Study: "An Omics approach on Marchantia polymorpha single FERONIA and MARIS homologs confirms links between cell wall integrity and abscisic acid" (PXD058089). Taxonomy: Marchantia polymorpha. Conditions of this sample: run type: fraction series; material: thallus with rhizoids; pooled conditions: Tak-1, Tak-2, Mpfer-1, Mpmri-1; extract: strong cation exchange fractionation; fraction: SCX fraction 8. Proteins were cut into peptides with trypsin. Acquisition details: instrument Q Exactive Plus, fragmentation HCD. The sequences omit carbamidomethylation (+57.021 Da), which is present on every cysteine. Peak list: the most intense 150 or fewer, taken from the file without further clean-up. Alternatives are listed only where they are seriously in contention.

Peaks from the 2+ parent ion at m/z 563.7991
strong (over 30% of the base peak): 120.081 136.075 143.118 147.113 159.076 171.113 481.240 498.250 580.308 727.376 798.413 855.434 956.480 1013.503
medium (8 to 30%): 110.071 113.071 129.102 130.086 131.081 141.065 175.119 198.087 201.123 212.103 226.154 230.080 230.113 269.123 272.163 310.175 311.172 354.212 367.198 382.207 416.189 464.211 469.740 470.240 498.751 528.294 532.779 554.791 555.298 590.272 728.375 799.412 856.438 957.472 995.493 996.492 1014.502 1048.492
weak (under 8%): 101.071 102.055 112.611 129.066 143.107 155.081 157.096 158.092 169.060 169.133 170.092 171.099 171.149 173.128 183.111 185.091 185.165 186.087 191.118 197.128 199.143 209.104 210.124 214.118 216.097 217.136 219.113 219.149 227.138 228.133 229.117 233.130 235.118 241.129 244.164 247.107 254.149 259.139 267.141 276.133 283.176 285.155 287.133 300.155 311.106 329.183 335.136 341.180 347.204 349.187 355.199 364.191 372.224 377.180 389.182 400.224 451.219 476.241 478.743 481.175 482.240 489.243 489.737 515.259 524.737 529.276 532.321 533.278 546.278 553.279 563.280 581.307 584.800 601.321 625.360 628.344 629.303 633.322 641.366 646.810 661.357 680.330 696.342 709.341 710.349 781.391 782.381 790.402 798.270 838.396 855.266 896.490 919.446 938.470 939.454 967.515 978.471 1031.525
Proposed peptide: LGTGAFVNGYK 0.99
Modifications: none | Monoisotopic mass: 1125.5819 Da | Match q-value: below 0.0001 | Observed mass: 1125.584 Da | Stretches of unproven order: none
Peaks accounted for:
int. GA-CO: 101.071
F immonium: 120.081
int. GA: 129.066
y(1)-H2O: 129.102
y(1)-NH3: 130.086
int. GT-CO: 131.081
Y immonium: 136.075
int. GT-H2O: 141.065
a(2): 143.118
y(1): 147.113
int. GT: 159.076
b(2): 171.113
int. AF-CO: 191.118
int. GTG-H2O: 198.087
int. TGA-H2O: 212.103
int. VN: 214.118
int. GTG: 216.097
int. AF: 219.113
int. TGA: 230.113
a(3): 244.164
b(3)-H2O: 254.149
b(3): 272.163
int. GAF: 276.133
int. GTGA: 287.133
y(2): 310.175
b(4)-H2O: 311.172
b(4): 329.183
int. NGY: 335.136
y(3)-H2O: 349.187
y(6) 2+: 364.191
y(3): 367.198
int. TGAF: 377.180
b(5)-H2O: 382.207
y(4)-NH3: 464.211
y(9)-H2O 2+: 469.740
y(9)-H2O 2+ M+1: 470.240
y(9) 2+: 478.743
y(4): 481.240
y(4) M+1: 482.240
y(10)-H2O 2+: 498.250
y(10)-H2O 2+ M+1: 498.751
b(6)-H2O: 529.276
prec-H2O 2+: 554.791
prec-H2O 2+ M+1: 555.298
y(5): 580.308
y(5) M+1: 581.307
b(7)-H2O: 628.344
y(6)-NH3: 710.349
y(6): 727.376
y(6) M+1: 728.375
y(7)-NH3: 781.391
y(7): 798.413
y(7) M+1: 799.412
y(8): 855.434
y(8) M+1: 856.438
y(9)-H2O: 938.470
y(9)-NH3: 939.454
y(9): 956.480
y(10)-H2O: 995.493
y(10)-H2O M+1: 996.492
y(10): 1013.503
y(10) M+1: 1014.502